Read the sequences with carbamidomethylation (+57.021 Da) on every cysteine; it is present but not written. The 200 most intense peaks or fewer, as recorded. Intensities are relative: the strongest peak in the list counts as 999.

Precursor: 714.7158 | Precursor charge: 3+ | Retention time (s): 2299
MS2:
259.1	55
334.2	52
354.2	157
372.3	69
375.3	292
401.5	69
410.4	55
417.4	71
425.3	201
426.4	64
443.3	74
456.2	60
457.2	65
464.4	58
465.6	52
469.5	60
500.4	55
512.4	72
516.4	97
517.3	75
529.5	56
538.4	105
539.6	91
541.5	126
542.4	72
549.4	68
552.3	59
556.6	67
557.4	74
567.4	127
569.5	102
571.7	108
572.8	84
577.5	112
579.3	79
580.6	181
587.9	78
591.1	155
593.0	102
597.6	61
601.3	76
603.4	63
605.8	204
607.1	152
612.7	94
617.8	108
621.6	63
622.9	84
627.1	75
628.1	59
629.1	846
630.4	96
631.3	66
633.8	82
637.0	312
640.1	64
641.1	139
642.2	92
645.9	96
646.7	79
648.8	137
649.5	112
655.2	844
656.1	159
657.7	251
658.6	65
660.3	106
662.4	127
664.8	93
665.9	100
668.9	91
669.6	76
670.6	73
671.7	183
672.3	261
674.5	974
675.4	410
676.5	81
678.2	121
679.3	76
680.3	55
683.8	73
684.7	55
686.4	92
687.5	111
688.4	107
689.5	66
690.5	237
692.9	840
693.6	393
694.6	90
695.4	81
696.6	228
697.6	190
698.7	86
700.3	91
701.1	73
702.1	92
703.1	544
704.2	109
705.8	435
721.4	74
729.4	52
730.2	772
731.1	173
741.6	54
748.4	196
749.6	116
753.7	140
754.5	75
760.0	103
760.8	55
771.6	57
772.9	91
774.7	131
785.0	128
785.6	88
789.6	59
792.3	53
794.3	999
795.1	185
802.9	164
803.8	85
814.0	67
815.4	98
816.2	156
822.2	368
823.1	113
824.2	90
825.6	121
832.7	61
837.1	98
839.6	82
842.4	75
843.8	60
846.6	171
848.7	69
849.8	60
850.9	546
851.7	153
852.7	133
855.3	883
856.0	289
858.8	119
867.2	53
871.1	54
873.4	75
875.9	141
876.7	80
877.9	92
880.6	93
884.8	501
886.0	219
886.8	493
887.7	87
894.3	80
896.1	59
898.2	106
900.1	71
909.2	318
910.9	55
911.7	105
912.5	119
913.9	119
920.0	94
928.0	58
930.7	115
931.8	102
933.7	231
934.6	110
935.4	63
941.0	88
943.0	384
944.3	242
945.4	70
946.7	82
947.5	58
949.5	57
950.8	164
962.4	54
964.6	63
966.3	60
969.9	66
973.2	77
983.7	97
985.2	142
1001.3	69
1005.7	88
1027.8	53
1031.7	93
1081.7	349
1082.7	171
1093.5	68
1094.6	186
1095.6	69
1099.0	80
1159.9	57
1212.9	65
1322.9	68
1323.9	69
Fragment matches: b2 259.1, b3-18 354.2, b3 372.3, y3 375.3, b4 443.3, y10^2 516.4, y11^2 580.6, b10^2 607.1, y17^3 629.1, y12^2 637.0, y6 674.5, y6 13C 675.4, y13^2 730.2, y14^2 794.3, y15^2 850.9, y8 873.4, b16^2 884.8
Best match: EELALKWLQTGAKPSDTVR
Conf.: firm, 99%
Explained intensity: 22%
Cleavages seen: 12 of 18
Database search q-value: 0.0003
Neutral mass: 2141.126 Da
Cleavage: one end was not made by the enzyme
Residues the ladder does not order: A12-K13, P14-D16, T17-R19

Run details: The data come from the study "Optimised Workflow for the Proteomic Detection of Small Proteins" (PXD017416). Sample: Bacillus subtilis subsp. subtilis str. 168. Recorded for this sample: strain: 168 trp+; material: cells (intracellular proteins); extract: Arg-C digest; method: LTQ Orbitrap Elite, CID. Ion dissociation was performed by CID. MS2 resolution: low (0.5 m/z tolerance).